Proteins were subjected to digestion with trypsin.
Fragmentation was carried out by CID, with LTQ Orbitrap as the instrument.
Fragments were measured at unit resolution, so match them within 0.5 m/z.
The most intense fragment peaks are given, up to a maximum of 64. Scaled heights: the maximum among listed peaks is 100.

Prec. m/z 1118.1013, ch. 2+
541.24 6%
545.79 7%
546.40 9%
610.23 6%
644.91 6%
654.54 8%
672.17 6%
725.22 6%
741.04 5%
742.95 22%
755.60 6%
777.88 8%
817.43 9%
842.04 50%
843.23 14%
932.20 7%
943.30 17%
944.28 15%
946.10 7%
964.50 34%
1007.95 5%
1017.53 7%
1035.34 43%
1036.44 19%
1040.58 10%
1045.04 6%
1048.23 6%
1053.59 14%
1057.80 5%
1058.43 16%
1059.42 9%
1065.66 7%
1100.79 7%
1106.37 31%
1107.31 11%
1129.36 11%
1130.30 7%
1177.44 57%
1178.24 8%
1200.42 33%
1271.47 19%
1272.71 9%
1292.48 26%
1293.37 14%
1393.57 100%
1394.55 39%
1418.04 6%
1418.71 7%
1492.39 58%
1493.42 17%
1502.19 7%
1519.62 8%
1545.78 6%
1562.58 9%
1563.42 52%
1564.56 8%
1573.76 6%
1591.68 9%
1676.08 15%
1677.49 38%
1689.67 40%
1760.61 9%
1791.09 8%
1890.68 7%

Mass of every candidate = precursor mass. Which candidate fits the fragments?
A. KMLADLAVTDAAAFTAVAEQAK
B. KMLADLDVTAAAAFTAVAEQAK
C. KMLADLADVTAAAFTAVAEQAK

Option A, KMLADLAVTDAAAFTAVAEQAK. The b and y ions that match come to 26 for A, 21 for B and 22 for C.

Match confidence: confident, 99%
Peaks accounted for: 817.43 = y8, 964.50 = y9, 1035.34 = y10, 1106.37 = y11, 1177.44 = y12, 1292.48 = y13, 1393.57 = y14, 1492.39 = y15, 1563.42 = y16, 672.17 = b6, 943.30 = b9, 1058.43 = b10, 1129.36 = b11, 1200.42 = b12, 1271.47 = b13, 1418.71 = b14, 1519.62 = b15, 1689.67 = b17, 1760.61 = b18, 725.22 = b7-H2O, 1036.44 = y10 iso1, 1059.42 = b10 iso1, 1107.31 = y11 iso1, 1130.30 = b11 iso1, 1178.24 = y12 iso1, 1293.37 = y13 iso1, 1394.55 = y14 iso1, 1493.42 = y15 iso1, 1564.56 = y16 iso1